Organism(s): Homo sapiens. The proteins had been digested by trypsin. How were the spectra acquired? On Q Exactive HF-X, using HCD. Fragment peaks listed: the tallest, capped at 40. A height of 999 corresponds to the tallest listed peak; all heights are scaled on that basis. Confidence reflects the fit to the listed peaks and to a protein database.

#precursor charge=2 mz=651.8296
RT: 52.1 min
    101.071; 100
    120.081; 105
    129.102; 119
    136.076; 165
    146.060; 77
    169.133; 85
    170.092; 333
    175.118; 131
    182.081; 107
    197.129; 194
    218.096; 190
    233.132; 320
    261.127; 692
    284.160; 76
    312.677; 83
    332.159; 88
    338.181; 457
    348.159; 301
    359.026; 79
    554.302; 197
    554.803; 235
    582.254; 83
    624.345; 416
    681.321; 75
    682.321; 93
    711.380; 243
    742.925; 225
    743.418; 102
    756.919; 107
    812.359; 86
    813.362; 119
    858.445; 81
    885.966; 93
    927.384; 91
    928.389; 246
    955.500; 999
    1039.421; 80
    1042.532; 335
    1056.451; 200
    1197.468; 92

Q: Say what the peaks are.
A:
175.118 y1 +R
624.345 y6
312.677 y6^2+
711.380 y7 +S
858.445 y8 +F
955.500 y9 +P
1042.532 y10 +S
261.127 b2 +M(+15.99)L
348.159 b3 +S
197.129 b2-64
284.160 b3-64
233.132 a2
332.159 int. SPF
120.081 imm. F

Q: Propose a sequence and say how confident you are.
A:
1) M(+15.99)LSPFSPPSPAR [confident, 99%]

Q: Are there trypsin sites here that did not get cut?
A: The peptide contains none.

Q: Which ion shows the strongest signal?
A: mz=955.500; ion=y9; description=the last 9 residues (PFSPPSPAR), charge 1+

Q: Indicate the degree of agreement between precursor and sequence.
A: Using the theoretical m/z of 651.8292, one obtains an error of +0.6 ppm.

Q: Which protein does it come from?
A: Proteoglycan 4 (PRG4, Q92954), residues 1172 to 1183.